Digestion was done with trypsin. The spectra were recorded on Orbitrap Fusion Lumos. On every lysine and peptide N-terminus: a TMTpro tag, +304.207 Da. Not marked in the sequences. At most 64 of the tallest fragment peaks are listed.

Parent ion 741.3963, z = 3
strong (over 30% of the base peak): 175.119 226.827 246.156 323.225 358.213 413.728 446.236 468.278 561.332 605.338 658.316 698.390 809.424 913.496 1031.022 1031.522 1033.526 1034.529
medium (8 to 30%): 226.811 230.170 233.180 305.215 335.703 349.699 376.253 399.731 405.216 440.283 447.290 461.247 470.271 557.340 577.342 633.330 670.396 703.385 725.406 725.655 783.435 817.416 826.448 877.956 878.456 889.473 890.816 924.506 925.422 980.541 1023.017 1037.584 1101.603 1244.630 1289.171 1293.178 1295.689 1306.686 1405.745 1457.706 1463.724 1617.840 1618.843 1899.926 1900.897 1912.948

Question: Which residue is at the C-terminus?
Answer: Arginine, written R.

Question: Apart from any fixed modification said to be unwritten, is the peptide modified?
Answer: No, none.

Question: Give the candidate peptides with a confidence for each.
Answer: YHPDVSKEPDAEAR
Confidence: 99%
Competing matches: none

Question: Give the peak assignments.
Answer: 175.119 (y1); 246.156 (y2); 305.215 (tag ion); 440.283 (a1); 446.236 (y4); 468.278 (b1); 577.342 (a2); 605.338 (b2); 658.316 (y6); 703.385 (y10^2); 809.424 (y12^2); 817.416 (b4); 877.956 (y13^2); 878.456 (y13^2 iso1); 1306.686 (y9); 1617.840 (y12); 1618.843 (y12 iso1)

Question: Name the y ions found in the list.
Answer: y1, y2, y4, y6, y9, y10, y12 and y13.

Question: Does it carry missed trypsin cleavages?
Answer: 1, C-terminal to K7.

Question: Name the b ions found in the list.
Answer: b1, b2 and b4.

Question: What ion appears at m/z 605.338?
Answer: It is b2 at m/z 605.338: the first 2 residues (YH), charge 1+.